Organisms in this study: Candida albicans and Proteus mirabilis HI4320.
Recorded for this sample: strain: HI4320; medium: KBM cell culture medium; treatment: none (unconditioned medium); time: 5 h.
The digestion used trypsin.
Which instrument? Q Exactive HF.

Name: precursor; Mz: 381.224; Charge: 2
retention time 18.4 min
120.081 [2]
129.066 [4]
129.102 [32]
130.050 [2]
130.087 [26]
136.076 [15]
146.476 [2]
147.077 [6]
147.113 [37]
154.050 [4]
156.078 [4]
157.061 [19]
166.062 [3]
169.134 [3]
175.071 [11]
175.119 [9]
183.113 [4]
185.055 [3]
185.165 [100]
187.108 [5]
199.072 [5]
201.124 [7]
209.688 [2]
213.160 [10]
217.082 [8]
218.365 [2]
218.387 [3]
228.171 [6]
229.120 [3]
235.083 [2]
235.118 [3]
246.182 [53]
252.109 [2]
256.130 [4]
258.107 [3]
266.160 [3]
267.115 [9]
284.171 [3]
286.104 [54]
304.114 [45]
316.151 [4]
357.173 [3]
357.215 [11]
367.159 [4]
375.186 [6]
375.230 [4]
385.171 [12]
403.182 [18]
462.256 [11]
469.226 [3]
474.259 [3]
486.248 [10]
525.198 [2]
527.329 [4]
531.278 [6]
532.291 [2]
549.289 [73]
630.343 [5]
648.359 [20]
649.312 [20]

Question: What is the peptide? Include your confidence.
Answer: LVSSEVK (prob. 99%)

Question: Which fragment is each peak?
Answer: 129.102 -> y1-H2O+, 130.087 -> y1-NH3+, 147.077 -> int. SS-CO, 147.113 -> y1+, 157.061 -> int. SS-H2O, 175.071 -> int. SS, 185.165 -> a2+, 187.108 -> int. VS, 199.072 -> int. SE-H2O, 201.124 -> int. EV-CO, 213.160 -> b2+, 217.082 -> int. SE, 228.171 -> y2-H2O+, 229.120 -> int. EV, 246.182 -> y2+, 286.104 -> int. SSE-H2O, 304.114 -> int. SSE, 316.151 -> int. SEV, 357.215 -> y3-H2O+, 403.182 -> int. VSSE, 462.256 -> y4+, 531.278 -> y5-H2O+, 549.289 -> y5+, 630.343 -> y6-H2O+, 648.359 -> y6+

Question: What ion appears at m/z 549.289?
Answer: mz=549.289; ion=y5+; description=the last 5 residues (SSEVK), charge 1+

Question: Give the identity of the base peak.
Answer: m/z 185.165 represents a2+, namely the first 2 residues (LV), charge 1+, minus CO.